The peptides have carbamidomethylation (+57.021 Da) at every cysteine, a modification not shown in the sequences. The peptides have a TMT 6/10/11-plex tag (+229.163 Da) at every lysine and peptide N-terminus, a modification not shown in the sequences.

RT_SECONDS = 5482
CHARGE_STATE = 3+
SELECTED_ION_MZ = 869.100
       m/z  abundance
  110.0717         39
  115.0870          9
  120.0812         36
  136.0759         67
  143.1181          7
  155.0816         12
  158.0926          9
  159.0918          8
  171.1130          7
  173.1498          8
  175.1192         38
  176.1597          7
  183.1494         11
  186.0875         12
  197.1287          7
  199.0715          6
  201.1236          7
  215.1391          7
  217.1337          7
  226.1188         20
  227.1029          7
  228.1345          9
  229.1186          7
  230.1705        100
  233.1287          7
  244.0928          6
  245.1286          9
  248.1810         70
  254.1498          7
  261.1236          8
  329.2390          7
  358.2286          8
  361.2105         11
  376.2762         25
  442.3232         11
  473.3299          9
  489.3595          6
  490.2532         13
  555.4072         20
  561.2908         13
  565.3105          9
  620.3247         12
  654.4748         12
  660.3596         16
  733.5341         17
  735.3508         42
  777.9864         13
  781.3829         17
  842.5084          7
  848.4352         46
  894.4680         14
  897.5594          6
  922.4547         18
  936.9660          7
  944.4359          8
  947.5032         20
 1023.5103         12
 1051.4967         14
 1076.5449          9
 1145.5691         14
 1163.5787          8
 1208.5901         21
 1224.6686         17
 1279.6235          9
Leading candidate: QFDDLVESYAGQELSEYNLR
Estimated probability: 0.90
Monoisotopic mass: 2604.2547 Da | Matched intensity: 47% | Backbone bonds with an ion: 14 of 19 | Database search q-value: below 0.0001 | Source protein: NAD(P)H-quinone oxidoreductase subunit M (ndhM, Q31LQ7) | Protein's organism: Synechococcus elongatus | Observed mass: 2604.278 Da | Stretches of unproven order: F2-D3, G11-Q12, S15-E16, Y17-L19
Peak assignments: 175.1192 is y1+, 565.3105 is y4+, 781.3829 is y6+, 894.4680 is y7+, 1023.5103 is y8+, 1208.5901 is y10+, 1279.6235 is y11+, 358.2286 is b1+, 620.3247 is b3+, 735.3508 is b4+, 848.4352 is b5+, 947.5032 is b6+, 1076.5449 is b7+, 1163.5787 is b8+, 158.0926 is y1-NH3+, 1145.5691 is b8-H2O+, 120.0812 is immonium F, 136.0759 is immonium Y, 230.1705 is cleaved tag

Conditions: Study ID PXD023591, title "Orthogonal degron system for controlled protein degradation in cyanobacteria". This one is from Synechococcus elongatus PCC 7942 = FACHB-805. The sample: strain: PCC 7942; method: TMT labelling, nanoLC-MS/MS Q Exactive HF-X, HCD DDA; mixed conditions: uninduced, 2 h induced, 4 h induced degron system (3 replicates each). Proteins were digested with trypsin.